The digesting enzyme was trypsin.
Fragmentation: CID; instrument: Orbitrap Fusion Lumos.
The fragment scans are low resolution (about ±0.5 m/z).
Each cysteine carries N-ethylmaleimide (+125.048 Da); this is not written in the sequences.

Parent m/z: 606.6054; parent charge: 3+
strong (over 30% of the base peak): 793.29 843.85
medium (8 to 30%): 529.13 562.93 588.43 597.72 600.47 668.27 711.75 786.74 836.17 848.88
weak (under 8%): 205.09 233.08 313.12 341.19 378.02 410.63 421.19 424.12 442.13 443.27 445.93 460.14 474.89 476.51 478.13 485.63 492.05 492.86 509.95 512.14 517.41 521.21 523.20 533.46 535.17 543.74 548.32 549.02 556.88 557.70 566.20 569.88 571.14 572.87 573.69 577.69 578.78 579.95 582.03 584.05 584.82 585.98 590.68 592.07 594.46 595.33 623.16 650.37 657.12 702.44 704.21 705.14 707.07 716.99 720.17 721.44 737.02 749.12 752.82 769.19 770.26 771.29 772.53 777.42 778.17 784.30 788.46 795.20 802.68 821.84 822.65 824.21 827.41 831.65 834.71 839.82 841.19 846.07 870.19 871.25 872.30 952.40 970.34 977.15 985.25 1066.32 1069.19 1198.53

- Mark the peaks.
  {"704.21": "y5+", "970.34": "y7+ +EH", "535.17": "y8++ +V", "668.27": "y10++ +HE", "711.75": "y11++ +S", "793.29": "y12++ +Y", "843.85": "y13++ +T", "562.93": "y13+++", "233.08": "b2+ +MT", "786.74": "b12++", "836.17": "b13++ +V", "205.09": "a2+", "705.14": "y5+ M+1"}

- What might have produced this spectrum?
  1. MTYSHEVEHMCVVK [0.99]